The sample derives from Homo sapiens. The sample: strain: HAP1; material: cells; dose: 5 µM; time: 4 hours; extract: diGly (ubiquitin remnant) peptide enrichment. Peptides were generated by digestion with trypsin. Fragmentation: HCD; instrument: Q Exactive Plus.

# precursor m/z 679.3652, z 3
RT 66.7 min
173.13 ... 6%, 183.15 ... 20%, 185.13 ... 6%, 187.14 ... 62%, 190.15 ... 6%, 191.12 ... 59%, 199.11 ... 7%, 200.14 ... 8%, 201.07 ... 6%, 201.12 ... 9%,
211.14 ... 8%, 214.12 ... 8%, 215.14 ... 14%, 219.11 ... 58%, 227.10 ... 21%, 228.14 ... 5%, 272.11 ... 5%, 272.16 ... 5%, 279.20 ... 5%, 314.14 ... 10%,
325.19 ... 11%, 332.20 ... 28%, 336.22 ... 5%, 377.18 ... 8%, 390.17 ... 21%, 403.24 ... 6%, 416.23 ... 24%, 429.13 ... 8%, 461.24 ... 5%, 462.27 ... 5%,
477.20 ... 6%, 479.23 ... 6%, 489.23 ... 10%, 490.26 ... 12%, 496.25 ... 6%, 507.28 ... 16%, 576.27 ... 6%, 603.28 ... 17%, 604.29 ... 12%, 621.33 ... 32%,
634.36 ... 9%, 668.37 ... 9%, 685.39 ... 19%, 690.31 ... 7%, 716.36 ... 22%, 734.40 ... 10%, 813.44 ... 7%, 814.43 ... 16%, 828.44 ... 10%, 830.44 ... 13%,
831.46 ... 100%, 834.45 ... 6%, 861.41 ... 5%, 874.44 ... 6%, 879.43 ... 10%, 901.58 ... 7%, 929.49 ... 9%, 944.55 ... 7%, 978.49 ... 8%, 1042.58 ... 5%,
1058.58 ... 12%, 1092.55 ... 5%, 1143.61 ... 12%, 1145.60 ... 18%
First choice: AFLASPEYVNLPINGNGK(+4)Q
Assignment confidence: almost certain, 99%
Close rivals: none found
Elemental formula: C92H138[2H]4N24O28
Explained intensity: 71%
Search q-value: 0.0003
Organism: Homo sapiens
Residues whose order the peaks leave open: A1-F2, P6-E7, G15-N16, K18-Q19
Assigned peaks: 183.15 LP-CO internal | 185.13 LA internal | 190.15 GK(+4) internal | 191.12 a2 | 199.11 PE-CO internal | 200.14 NL-CO internal | 211.14 LP internal | 214.12 VN internal | 219.11 b2 | 227.10 PE internal | 228.14 NL internal | 272.16 LAS internal | 279.20 y2 | 314.14 SPE internal | 325.19 NLP internal | 332.20 b3 | 336.22 y3 | 377.18 YVN internal | 390.17 PEY internal | 403.24 b4 | 416.23 y8++ | 462.27 a5 | 477.20 SPEY internal | 489.23 PEYV internal | 490.26 b5 | 496.25 PINGN internal | 507.28 y5 | 603.28 PEYVN internal | 604.29 y6-NH3 | 621.33 y6 | 716.36 b7 | 734.40 y7 | 814.43 y8-NH3 | 831.46 y8 | 861.41 b8-H2O | 879.43 b8 | 944.55 y9 | 978.49 b9 | 1058.58 y10 | 1092.55 b10